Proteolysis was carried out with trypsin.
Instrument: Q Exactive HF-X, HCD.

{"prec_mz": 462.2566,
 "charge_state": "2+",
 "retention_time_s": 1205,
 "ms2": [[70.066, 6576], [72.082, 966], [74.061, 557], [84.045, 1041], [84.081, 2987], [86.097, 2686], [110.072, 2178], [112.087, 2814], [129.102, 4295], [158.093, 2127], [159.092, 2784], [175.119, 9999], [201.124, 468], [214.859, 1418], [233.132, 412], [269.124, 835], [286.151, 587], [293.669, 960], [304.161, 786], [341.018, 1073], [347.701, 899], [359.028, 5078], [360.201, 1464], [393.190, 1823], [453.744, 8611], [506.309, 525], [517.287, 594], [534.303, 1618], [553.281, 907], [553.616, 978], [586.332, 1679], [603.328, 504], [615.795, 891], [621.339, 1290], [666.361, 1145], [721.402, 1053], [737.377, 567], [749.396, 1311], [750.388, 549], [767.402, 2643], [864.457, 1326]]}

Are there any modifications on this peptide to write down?
No modification to report.

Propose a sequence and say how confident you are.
{"RTYLSQR": 0.99}

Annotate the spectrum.
  74.06 immonium T
  84.05 immonium Q-NH3
  86.10 immonium L/I
  112.09 immonium R-NH3
  158.09 y1-NH3
  175.12 y1
  201.12 internal-LS
  286.15 y2-NH3
  453.74 precursor-NH3++
  506.31 a4
  517.29 b4-NH3
  534.30 b4
  603.33 b5-H2O
  621.34 b5
  666.36 y5
  721.40 a6
  749.40 b6
  750.39 y6-NH3
  767.40 y6

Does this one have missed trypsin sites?
Yes, 1: after R1.

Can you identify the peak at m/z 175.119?
The peak at m/z 175.119 belongs to y1, i.e. the last residue (R), charge 1+.

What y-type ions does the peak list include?
y1, y5 and y6.

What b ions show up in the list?
b4, b5 and b6.